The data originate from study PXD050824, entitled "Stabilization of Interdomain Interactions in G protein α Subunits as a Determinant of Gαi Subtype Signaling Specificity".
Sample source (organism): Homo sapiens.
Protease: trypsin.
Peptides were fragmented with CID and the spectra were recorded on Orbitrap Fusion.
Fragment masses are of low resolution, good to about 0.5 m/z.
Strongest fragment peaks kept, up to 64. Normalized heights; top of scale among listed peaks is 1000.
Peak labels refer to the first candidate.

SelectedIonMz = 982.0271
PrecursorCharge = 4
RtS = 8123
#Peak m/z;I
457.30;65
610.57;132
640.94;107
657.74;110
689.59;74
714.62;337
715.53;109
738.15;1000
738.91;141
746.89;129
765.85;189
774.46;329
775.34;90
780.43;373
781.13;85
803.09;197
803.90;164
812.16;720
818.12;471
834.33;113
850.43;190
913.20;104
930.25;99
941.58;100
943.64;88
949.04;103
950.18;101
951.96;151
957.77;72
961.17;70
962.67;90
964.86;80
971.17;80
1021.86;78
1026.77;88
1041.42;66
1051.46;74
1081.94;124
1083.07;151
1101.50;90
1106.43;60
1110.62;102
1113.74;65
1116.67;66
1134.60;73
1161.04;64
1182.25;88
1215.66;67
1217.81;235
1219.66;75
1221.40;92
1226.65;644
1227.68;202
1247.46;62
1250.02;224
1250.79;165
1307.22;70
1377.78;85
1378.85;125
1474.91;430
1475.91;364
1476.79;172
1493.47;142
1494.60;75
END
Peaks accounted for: y14²⁺ = 738.15 | b20²⁺ = 1226.65 | b20³⁺ = 818.12 | y14 = 1474.91 | b19³⁺ = 780.43 | y14 13C = 1475.91 | b11²⁺ = 714.62 | y23²⁺ = 1250.02 | b21³⁺ = 850.43 | b4 = 610.57 | y25-H2O²⁺ = 1378.85 | y12²⁺ = 640.94 | b7 = 941.58 | y13 = 1377.78
Rank 1: [TMT6plex]-AVPIPPHPIYIPPSMMEHTLPPPPSGLPFNAQPR
How sure: 90%
Next best: -
Formula: C181[13C]4H283N44[15N]O45S2 | Calculated monoisotopic mass: 3924.0786 Da | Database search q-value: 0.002 | From protein: U2 snRNP-associated SURP motif-containing protein (U2SURP, O15042) | Residues: 355-388 | Protein's organism: Homo sapiens | Order not fixed by the main ion series: A1-I4, P5-H7, P8-I11, P12-T19, P23-R34